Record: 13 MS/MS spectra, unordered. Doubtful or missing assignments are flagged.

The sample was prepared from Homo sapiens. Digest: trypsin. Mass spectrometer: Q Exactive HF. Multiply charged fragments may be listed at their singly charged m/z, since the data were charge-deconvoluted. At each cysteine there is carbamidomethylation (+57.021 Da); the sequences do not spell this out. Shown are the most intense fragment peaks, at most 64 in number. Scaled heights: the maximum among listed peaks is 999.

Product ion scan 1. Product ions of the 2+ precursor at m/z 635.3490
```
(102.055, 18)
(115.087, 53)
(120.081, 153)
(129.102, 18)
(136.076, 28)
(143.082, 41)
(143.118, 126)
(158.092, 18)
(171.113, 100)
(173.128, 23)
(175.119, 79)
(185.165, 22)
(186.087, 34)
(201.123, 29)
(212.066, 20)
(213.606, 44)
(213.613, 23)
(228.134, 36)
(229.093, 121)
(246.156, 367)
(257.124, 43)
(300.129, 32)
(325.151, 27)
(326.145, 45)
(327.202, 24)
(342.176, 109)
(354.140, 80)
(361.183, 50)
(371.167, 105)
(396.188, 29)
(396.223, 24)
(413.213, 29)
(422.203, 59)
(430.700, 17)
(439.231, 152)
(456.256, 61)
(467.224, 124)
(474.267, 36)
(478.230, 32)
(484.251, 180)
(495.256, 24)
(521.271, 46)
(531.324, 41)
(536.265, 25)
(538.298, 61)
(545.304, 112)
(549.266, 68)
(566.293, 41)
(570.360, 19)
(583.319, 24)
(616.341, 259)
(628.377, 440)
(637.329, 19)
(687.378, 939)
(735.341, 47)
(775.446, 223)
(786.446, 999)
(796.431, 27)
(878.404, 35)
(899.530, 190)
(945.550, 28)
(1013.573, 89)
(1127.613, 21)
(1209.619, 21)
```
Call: QLNGARGVIDAR
Probability: 90%
Lower-ranked matches: nothing close
Intensity explained: 15%; From protein: Filamin-C (FLNC, Q14315); Organism: Homo sapiens
Matched peaks: y1-NH3 at 158.092, y1 at 175.119, y2 at 246.156, y3 at 361.183, b4-NH3 at 396.188, b4 at 413.213, y4-H2O at 456.256, b5-NH3 at 467.224, y4 at 474.267, b5 at 484.251

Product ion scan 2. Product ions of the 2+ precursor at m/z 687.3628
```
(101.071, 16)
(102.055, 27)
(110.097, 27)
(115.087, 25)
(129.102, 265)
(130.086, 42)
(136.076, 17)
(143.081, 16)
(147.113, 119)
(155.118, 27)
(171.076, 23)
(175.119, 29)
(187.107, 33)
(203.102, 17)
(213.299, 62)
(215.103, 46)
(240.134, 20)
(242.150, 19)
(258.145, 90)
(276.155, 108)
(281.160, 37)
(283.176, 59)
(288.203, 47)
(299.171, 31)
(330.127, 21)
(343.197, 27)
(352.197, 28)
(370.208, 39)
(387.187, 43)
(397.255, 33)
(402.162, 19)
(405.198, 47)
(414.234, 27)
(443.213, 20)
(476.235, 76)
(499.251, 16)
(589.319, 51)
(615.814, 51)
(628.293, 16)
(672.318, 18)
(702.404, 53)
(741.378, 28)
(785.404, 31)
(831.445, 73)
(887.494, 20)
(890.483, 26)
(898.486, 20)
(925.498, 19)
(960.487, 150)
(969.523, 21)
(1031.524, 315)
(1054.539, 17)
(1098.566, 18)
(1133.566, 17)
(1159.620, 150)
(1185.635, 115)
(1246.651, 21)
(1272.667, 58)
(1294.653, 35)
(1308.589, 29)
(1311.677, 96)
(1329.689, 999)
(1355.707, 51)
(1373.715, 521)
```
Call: [Delta:H(2)C(2)]-TSKAEELLAEEK
Probability: 65%
Lower-ranked matches: nothing close
Matched peaks: imm(E) at 102.055, y1-H2O at 129.102, y1-NH3 at 130.086, y1 at 147.113, a2 at 187.107, b2 at 215.103, y2-H2O at 258.145, y2 at 276.155, int AEE at 330.127, b3 at 343.197, y3-H2O at 387.187, y3 at 405.198, b4 at 414.234, int AEEL at 443.213, y4 at 476.235, y5 at 589.319, b6 at 672.318, y6 at 702.404, b7 at 785.404, y7 at 831.445, b8 at 898.486, y8 at 960.487, b9 at 969.523, y9 at 1031.524, b10 at 1098.566, y10 at 1159.620, y11 at 1246.651, precursor at 1373.715

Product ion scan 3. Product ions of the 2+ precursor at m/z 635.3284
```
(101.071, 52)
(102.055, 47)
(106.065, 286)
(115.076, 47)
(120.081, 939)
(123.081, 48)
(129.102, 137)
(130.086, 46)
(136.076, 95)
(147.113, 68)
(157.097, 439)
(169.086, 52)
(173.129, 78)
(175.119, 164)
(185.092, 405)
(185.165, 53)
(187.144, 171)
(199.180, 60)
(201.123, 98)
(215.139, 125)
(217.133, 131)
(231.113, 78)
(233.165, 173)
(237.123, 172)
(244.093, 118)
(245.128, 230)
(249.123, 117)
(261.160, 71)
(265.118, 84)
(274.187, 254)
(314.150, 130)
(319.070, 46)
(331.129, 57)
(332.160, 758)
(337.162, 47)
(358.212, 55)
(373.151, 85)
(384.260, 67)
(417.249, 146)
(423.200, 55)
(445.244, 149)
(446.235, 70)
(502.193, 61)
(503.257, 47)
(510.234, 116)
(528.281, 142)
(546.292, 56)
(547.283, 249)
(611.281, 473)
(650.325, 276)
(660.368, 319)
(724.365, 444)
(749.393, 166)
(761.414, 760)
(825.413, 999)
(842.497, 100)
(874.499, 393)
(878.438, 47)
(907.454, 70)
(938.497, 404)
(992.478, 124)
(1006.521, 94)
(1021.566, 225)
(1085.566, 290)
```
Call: SPFLTITSM[Oxidation]TR
Probability: 99%
Lower-ranked matches: nothing close
Intensity explained: 73%; From protein: Dolichyl-diphosphooligosaccharide--protein glycosyltransferase subunit 1 (RPN1, P04843); Organism: Homo sapiens
Matched peaks: imm(F) at 120.081, a2 at 157.097, y1 at 175.119, b2 at 185.092, int LT-CO at 187.144, int LT at 215.139, int PF-CO at 217.133, int FL-CO at 233.165, int PF at 245.128, int FL at 261.160, b3-H2O at 314.150, b3 at 332.160, int PFL at 358.212, a4 at 417.249, y3 at 423.200, b4 at 445.244, y4-CH4SO at 446.235, y4 at 510.234, b5-H2O at 528.281, b5 at 546.292, y5-CH4SO at 547.283, y5 at 611.281, y6-CH4SO at 660.368, y6 at 724.365, y7-CH4SO at 761.414, y7 at 825.413, y8-CH4SO at 874.499, y8 at 938.497, y9-CH4SO at 1021.566, y9 at 1085.566

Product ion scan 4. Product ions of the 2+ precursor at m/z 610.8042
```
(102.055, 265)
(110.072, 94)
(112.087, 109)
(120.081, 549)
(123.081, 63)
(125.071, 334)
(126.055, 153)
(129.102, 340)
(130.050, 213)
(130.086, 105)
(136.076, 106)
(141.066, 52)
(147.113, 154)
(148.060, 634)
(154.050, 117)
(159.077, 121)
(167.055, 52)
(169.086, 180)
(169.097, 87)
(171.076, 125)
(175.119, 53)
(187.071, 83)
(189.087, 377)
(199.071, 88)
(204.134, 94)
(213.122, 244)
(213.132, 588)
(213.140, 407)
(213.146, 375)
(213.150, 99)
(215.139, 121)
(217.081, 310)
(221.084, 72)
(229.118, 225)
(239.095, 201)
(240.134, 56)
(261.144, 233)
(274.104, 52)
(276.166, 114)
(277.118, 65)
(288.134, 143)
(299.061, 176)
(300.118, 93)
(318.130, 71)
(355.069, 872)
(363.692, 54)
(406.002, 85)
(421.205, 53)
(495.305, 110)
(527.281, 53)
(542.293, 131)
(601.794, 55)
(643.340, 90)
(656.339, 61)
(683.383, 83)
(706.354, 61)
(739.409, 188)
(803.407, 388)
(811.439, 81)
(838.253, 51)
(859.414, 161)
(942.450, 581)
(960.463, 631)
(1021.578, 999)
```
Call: KENVATTDTLE
Probability: 99%
Lower-ranked matches: nothing close
Intensity explained: 26%; From protein: Lysine--tRNA ligase (KARS1, Q15046); Organism: Homo sapiens
Matched peaks: imm(E) at 102.055, y1-H2O at 130.050, y1 at 148.060, b2-H2O at 240.134, y2 at 261.144, int TTD-H2O at 300.118, int TTD at 318.130, b7-H2O^2 at 363.692, b8-H2O^2 at 421.205, b5 at 542.293, precursor-H2O^2 at 601.794, b6 at 643.340, b8 at 859.414, b9-H2O at 942.450, b9 at 960.463

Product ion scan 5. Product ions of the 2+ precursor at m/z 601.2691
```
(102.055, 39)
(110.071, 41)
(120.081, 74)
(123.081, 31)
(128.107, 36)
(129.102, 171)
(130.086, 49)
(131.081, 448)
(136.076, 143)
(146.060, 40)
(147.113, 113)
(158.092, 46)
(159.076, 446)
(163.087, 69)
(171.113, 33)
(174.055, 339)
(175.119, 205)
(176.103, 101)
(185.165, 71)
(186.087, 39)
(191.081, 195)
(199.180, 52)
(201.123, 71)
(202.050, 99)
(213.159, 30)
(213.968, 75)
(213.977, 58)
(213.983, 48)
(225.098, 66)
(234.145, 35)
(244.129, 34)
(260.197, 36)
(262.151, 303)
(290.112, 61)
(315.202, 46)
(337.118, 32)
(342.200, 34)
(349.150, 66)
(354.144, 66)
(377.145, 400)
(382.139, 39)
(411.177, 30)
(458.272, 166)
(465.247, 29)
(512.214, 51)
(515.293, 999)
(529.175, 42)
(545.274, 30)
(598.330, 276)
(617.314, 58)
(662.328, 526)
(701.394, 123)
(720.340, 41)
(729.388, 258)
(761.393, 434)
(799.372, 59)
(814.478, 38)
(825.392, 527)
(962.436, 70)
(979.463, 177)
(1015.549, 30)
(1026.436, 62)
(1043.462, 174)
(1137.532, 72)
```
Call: SAW[Dioxidation]YM[Oxidation]GPVSR
Probability: 90%
Lower-ranked matches: nothing close
Intensity explained: 65%; From protein: Crk-like protein (CRKL, P46109); Organism: Homo sapiens
Matched peaks: a2 at 131.081, imm(Y) at 136.076, y1-NH3 at 158.092, b2 at 159.076, y1 at 175.119, y2 at 262.151, int AW[Dioxidation] at 290.112, a3 at 349.150, int W[Dioxidation]Y-CO at 354.144, b3 at 377.145, int W[Dioxidation]Y at 382.139, y4 at 458.272, y5 at 515.293, int W[Dioxidation]YM[Oxidation] at 529.175, y6-CH4SO at 598.330, y6 at 662.328, y7-CH4SO at 761.393, y7 at 825.392, y8-CH4SO at 979.463, y8-NH3 at 1026.436, y8 at 1043.462

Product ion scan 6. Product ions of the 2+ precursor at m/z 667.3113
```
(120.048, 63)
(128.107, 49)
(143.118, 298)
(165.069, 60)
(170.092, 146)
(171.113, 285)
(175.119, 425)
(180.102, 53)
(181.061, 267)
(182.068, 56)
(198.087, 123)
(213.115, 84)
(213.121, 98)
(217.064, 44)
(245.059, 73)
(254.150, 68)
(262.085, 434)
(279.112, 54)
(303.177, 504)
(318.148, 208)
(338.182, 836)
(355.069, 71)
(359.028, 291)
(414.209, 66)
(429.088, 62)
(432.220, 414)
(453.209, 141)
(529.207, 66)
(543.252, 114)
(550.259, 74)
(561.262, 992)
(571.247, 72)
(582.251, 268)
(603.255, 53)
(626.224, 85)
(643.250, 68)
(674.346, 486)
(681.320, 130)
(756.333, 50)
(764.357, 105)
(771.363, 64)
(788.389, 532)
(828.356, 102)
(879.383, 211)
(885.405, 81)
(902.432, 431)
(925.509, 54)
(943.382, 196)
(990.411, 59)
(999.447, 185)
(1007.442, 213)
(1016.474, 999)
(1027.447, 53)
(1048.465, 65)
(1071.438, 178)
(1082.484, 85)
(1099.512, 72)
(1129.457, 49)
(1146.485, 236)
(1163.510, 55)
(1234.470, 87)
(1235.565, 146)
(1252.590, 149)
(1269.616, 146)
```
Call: GLM[Oxidation]NNNIEEQR
Probability: 99%
Lower-ranked matches: nothing close
Intensity explained: 58%; From protein: Dynamin-1-like protein (DNM1L, O00429); Organism: Homo sapiens
Matched peaks: a2 at 143.118, b2 at 171.113, y1 at 175.119, b3-CH4SO at 254.150, int M[Oxidation]N at 262.085, y2 at 303.177, b3 at 318.148, y3-H2O at 414.209, y3 at 432.220, b5-NH3 at 529.207, y4-H2O at 543.252, y4 at 561.262, b6-NH3 at 643.250, y5 at 674.346, b7-NH3 at 756.333, y6-NH3 at 771.363, y6 at 788.389, y7-NH3 at 885.405, y7 at 902.432, y8-NH3 at 999.447, y8 at 1016.474, y9-CH4SO at 1099.512, y9-NH3 at 1146.485, y9 at 1163.510

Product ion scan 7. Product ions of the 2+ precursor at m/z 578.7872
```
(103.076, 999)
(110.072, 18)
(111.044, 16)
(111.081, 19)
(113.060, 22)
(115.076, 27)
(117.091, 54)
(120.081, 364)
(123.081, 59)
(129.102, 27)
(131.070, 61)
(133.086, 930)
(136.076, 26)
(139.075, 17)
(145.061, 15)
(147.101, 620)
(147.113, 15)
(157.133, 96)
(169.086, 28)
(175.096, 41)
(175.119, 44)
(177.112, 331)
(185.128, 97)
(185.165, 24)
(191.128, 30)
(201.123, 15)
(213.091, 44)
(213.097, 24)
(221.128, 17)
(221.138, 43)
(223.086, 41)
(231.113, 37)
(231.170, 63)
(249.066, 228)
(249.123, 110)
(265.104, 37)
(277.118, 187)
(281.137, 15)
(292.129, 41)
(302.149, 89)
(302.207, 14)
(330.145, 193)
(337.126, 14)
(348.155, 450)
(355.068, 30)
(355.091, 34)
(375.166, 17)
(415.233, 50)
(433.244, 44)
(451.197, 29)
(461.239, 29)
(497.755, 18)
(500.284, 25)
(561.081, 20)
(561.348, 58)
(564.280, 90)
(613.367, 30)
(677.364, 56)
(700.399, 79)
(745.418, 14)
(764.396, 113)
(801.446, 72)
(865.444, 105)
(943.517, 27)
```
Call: SGFTSLLM[Oxidation]ER
Probability: 90%
Lower-ranked matches: nothing close
Intensity explained: 17%
Matched peaks: imm(F) at 120.081, b2 at 145.061, y1 at 175.119, b3 at 292.129, b4-H2O at 375.166, y3 at 451.197, y8-H2O^2 at 497.755, y4-CH4SO at 500.284, y4 at 564.280, y5-CH4SO at 613.367, y5 at 677.364, y6-CH4SO at 700.399, y6 at 764.396, y7-CH4SO at 801.446, y7 at 865.444

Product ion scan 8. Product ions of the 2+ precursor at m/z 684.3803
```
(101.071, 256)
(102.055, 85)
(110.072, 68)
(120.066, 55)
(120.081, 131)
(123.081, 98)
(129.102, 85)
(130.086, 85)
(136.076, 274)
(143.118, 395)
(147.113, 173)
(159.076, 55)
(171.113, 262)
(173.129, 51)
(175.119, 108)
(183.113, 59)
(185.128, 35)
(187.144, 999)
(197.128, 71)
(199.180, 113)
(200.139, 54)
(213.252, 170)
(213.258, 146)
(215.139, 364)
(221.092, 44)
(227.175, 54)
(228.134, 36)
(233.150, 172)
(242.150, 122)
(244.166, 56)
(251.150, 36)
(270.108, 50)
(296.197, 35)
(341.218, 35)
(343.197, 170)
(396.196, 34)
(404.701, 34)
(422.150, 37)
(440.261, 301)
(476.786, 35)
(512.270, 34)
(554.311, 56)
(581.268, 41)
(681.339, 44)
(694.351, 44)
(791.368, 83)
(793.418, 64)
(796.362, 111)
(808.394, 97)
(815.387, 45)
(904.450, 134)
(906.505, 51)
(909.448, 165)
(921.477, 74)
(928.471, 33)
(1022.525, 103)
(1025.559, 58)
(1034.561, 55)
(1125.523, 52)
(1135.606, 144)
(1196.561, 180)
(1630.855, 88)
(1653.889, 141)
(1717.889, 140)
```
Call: TIQVENSHLILT
Probability: 99%
Lower-ranked matches: nothing close
Intensity explained: 37%; From protein: Acetyl-CoA carboxylase 1 (ACACA, Q13085); Organism: Homo sapiens
Matched peaks: imm(Q) at 101.071, y1-H2O at 102.055, imm(H) at 110.072, y1 at 120.066, a2 at 187.144, b2-H2O at 197.128, b2 at 215.139, y2 at 233.150, int IQV at 341.218, b3 at 343.197, b8 at 909.448, b9 at 1022.525, y9 at 1025.559, b10 at 1135.606

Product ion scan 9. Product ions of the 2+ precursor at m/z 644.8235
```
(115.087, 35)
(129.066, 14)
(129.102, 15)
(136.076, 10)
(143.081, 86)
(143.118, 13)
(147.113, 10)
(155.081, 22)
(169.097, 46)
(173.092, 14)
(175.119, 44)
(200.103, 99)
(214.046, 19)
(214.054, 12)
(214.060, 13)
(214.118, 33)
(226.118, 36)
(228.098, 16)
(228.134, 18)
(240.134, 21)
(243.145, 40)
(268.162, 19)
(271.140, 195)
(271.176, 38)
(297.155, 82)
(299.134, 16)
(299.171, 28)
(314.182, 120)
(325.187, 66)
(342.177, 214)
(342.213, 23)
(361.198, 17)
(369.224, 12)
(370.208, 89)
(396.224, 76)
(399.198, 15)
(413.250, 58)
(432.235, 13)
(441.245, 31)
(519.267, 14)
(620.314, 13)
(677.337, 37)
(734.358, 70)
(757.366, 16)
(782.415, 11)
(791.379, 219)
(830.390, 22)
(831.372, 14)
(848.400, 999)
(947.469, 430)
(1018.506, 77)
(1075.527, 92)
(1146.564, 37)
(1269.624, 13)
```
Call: AAAGAVGGGGTSAWR
Probability: 99%
Lower-ranked matches: nothing close
Intensity explained: 81%; From protein: Zinc finger CCCH-type antiviral protein 1-like (ZC3HAV1L, Q96H79); Organism: Homo sapiens
Matched peaks: a2 at 115.087, int AG at 129.066, b2 at 143.081, y1 at 175.119, int AAG at 200.103, b3 at 214.118, int GAV at 228.134, a4 at 243.145, b4 at 271.140, int AGAV at 299.171, a5 at 314.182, b5 at 342.177, y2 at 361.198, a6 at 413.250, y3 at 432.235, b6 at 441.245, y4 at 519.267, y5 at 620.314, y6 at 677.337, y7 at 734.358, y8 at 791.379, y9-H2O at 830.390, y9-NH3 at 831.372, y9 at 848.400, y10 at 947.469, y11 at 1018.506, y12 at 1075.527, y13 at 1146.564

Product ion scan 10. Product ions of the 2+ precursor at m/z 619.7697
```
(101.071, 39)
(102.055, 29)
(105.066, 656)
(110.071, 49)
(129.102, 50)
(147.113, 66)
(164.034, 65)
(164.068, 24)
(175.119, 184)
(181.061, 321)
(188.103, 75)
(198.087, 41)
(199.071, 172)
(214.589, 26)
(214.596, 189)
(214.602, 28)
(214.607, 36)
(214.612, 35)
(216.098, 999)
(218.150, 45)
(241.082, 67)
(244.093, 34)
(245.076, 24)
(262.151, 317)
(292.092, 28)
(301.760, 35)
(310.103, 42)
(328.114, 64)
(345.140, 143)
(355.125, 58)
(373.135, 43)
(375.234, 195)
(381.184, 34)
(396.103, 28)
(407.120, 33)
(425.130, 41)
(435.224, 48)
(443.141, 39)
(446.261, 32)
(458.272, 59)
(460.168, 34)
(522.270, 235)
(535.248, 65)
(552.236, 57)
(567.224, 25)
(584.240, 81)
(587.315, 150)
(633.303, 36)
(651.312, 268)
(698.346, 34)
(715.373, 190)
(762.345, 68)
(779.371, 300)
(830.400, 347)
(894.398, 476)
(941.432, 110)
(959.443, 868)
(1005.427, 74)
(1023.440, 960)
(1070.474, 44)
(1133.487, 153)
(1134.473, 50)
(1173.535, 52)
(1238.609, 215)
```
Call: SQEDQEM[Oxidation]LSR
Probability: 99%
Lower-ranked matches: nothing close
Intensity explained: 72%; From protein: DNA replication licensing factor MCM5 (MCM5, P33992); Organism: Homo sapiens
Matched peaks: imm(Q) at 101.071, imm(E) at 102.055, y1 at 175.119, a2 at 188.103, b2-H2O at 198.087, b2-NH3 at 199.071, b2 at 216.098, int DQ at 244.093, int ED at 245.076, y2 at 262.151, b3-NH3 at 328.114, b3 at 345.140, int QED-H2O at 355.125, int QED at 373.135, y3 at 375.234, y6-H2O^2 at 381.184, b4-NH3 at 443.141, y4-CH4SO at 458.272, b4 at 460.168, y4 at 522.270, y5-CH4SO at 587.315, y5-H2O at 633.303, y5 at 651.312, y6-CH4SO at 715.373, y6-NH3 at 762.345, y6 at 779.371, y7-CH4SO at 830.400, y7 at 894.398, y8-CH4SO at 959.443, y8-H2O at 1005.427, y8 at 1023.440, y9-H2O at 1133.487, y9-NH3 at 1134.473

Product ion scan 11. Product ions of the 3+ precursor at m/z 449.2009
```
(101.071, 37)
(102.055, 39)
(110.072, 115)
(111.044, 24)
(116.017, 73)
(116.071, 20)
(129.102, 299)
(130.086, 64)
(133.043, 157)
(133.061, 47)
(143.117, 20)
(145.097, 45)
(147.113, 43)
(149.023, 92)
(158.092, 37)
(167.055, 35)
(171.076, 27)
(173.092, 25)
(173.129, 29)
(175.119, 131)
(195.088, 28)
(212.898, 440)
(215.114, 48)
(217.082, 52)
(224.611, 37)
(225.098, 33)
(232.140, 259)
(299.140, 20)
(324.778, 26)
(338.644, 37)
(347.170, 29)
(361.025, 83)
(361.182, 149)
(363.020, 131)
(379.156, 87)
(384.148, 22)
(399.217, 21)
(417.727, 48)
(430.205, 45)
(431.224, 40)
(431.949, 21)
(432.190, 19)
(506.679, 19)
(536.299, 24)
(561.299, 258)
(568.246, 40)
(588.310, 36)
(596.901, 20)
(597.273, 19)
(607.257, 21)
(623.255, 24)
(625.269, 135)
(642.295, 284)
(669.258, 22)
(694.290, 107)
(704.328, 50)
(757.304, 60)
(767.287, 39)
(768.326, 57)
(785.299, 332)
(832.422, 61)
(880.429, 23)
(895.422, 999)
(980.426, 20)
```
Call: ATGHSGGGCISQ[Deamidated]GR
Probability: 99%
Lower-ranked matches: nothing close
Intensity explained: 35%; From protein: Ketosamine-3-kinase (FN3KRP, Q9HA64); Organism: Homo sapiens
Matched peaks: imm(H) at 110.072, imm(C(cam)) at 133.043, a2 at 145.097, y1-NH3 at 158.092, b2 at 173.092, y1 at 175.119, y2-NH3 at 215.114, y4^2 at 224.611, y2 at 232.140, y3 at 361.182, b9-H2O^2 at 384.148, y4-H2O at 430.205, y5 at 561.299, b7 at 568.246, a8 at 597.273, b8-H2O at 607.257, b8 at 625.269, a9 at 757.304, b9-H2O at 767.287, b9 at 785.299

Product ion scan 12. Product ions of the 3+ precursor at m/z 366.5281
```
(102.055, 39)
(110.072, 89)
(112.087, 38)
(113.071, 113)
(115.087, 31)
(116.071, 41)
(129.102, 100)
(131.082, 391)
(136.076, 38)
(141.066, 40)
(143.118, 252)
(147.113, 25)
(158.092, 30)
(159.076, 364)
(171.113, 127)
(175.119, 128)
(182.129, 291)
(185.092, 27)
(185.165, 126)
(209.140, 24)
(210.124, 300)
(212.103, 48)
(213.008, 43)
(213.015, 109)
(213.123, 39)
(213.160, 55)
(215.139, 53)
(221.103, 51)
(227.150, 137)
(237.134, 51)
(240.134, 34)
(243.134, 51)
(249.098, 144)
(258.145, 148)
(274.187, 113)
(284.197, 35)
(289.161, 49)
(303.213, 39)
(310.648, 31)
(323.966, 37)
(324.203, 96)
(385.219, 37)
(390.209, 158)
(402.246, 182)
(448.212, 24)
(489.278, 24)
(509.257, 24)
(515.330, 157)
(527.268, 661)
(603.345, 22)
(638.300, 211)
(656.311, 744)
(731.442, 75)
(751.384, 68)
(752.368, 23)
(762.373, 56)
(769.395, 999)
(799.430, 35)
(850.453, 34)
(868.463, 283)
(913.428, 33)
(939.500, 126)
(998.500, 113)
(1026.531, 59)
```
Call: ASAVIEHTNR
Probability: 99%
Lower-ranked matches: nothing close
Intensity explained: 68%; From protein: Glutamine--fructose-6-phosphate aminotransferase [isomerizing] 1 (GFPT1, Q06210); Organism: Homo sapiens
Matched peaks: imm(E) at 102.055, imm(H) at 110.072, imm(R-NH3) at 112.087, a2 at 131.082, b2-H2O at 141.066, int AV-CO at 143.118, y1-NH3 at 158.092, b2 at 159.076, int AV at 171.113, y1 at 175.119, int VI-CO at 185.165, b3-H2O at 212.103, int VI at 213.160, int IE-CO at 215.139, int SAV-H2O at 240.134, int IE at 243.134, int SAV at 258.145, int AVI at 284.197, y2 at 289.161, y3 at 390.209, y4-H2O at 509.257, y4 at 527.268, y5-H2O at 638.300, y5 at 656.311, y6-H2O at 751.384, y6-NH3 at 752.368, y6 at 769.395, y7-H2O at 850.453, y7 at 868.463, y8 at 939.500, y9 at 1026.531

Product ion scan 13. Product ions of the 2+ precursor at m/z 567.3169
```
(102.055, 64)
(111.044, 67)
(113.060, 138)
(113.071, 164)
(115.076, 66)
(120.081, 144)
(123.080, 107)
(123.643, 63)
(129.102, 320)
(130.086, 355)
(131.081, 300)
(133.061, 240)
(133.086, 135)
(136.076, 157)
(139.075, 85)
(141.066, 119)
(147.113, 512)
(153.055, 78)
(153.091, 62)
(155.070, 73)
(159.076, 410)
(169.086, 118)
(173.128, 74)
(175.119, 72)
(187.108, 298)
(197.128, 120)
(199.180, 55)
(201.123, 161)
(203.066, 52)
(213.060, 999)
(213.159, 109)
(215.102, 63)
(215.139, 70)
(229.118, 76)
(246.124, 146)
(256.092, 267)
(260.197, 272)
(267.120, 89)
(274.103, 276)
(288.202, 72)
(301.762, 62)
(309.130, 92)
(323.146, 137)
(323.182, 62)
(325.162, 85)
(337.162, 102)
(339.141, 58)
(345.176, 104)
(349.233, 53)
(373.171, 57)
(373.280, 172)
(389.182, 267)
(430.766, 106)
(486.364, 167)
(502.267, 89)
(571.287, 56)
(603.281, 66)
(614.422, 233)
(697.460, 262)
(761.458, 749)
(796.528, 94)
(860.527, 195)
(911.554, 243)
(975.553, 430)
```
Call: ASDVM[Oxidation]QLLLK
Probability: 99%
Lower-ranked matches: nothing close
Intensity explained: 58%; From protein: Importin-5 (IPO5, O00410); Organism: Homo sapiens
Matched peaks: y1-H2O at 129.102, y1-NH3 at 130.086, a2 at 131.081, b2-H2O at 141.066, y1 at 147.113, b2 at 159.076, int DV-CO at 187.108, int SD at 203.066, int DV at 215.102, b3-H2O at 256.092, y2 at 260.197, b3 at 274.103, a4 at 345.176, b4 at 373.171, y3 at 373.280, int M[Oxidation]QL at 389.182, y7^2 at 430.766, y4 at 486.364, int M[Oxidation]QLL at 502.267, y5 at 614.422, y6-CH4SO at 697.460, y6 at 761.458, y7-CH4SO at 796.528, y7 at 860.527, y8-CH4SO at 911.554, y8 at 975.553